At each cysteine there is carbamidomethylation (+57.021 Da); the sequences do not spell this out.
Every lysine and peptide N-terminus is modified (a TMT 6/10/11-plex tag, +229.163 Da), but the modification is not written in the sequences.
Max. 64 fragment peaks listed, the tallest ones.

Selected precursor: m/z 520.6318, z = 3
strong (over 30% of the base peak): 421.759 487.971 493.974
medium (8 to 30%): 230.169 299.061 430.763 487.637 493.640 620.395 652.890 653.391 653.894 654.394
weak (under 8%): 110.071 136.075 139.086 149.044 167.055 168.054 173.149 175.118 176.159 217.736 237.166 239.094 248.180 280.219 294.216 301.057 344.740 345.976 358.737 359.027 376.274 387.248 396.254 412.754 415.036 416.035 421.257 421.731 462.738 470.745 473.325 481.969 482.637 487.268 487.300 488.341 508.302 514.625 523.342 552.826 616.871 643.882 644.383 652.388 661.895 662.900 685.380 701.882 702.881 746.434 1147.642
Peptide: KEGS[Phospho]PFK
Certainty: confident
Modified residues: phosphorylation on S4 | Molecular formula: C60[13C]12H118N12[15N]3O20P | Share of listed intensity explained: 44% | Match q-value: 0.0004
Fragment matches: tag ion (230.169), b1 2+ (294.216), b2 2+ (358.737), y1 (376.274), b3 2+ (387.248), b4-H3PO4 2+ (421.759), b4 2+ (470.745), p-H3PO4 3+ (487.971), p-H2O 3+ (514.625), y2 (523.342), y3 (620.395), y5-H3PO4 (746.434)

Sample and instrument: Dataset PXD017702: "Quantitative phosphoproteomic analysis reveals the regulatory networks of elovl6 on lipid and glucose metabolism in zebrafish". The sample analysed here came from Danio rerio. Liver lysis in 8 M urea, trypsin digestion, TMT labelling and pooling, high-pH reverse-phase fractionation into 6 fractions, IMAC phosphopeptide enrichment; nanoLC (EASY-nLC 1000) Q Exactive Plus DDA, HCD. Conditions of this sample: material: liver; extract: IMAC phosphopeptide enrichment; tmt mix: wild type and elovl6 knockout livers. Proteolytic enzyme: trypsin. Fragmentation: HCD; instrument: Q Exactive Plus.